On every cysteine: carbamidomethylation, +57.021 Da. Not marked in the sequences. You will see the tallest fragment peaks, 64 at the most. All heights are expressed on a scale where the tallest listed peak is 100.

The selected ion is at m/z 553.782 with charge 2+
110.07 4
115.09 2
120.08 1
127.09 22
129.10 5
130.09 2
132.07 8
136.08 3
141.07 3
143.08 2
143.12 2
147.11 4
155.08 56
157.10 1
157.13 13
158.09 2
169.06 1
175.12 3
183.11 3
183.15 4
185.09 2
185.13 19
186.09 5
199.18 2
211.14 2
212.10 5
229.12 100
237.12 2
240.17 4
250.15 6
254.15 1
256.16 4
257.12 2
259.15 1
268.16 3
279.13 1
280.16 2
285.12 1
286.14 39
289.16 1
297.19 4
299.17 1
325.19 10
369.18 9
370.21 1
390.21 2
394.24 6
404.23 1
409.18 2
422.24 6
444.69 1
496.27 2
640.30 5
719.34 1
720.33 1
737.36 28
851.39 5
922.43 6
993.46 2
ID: LAANPSYTNR (99%)
PTMs: none
Bond coverage: 8 of 9
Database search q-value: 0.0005
Stretches of unproven order: S6-Y7
Peak identities: 737.36 (y6) | 185.13 (b2) | 157.13 (a2) | 369.18 (y6^2+) | 922.43 (y8) | 640.30 (y5) | 851.39 (y7) | 256.16 (b3) | 175.12 (y1) | 136.08 (immonium Y) | 158.09 (y1-17) | 390.21 (y3) | 257.12 (internal-AAN) | 993.46 (y9) | 719.34 (y6-18) | 370.21 (b4) | 289.16 (y2) | 720.33 (y6-17)

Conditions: Enzyme: trypsin. Instrument: Q Exactive, HCD.